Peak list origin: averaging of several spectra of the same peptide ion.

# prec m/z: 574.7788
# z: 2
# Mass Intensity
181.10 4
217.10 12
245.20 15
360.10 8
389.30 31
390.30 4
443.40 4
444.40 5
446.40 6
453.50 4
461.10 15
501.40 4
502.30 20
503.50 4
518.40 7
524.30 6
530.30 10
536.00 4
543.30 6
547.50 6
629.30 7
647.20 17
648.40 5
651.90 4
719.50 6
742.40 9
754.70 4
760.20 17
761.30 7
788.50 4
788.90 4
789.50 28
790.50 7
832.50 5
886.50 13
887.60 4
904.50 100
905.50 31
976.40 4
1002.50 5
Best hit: LMDAAEEIEK (prob. 0.99)
Monoisotopic mass: 1147.5431 Da; Protein match: Phospholipid-transporting ATPase C887.12 (SPBC887.12, O94296); Residues: 745-754; Species: Schizosaccharomyces pombe; Residues the ladder does not order: L1-M2, I8-E9
What each peak is: y_3 389.30, y_5 647.20, y_7 789.50, y_8 904.50, b_2 245.20, b_5 502.30, b_9 1002.50, y_4-NH3 501.40, y_5-H2O 629.30, y_8-H2O 886.50, b_7-H2O 742.40, a_2 217.10, b_3 or y_6++ 360.10, y_3 13C 390.30, y_7 13C 790.50, y_8-H2O 13C 887.60, y_8 13C 905.50

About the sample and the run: Sample species: Schizosaccharomyces pombe. The fragmentation method was CID. Fragment masses are of low resolution, good to about 0.5 m/z.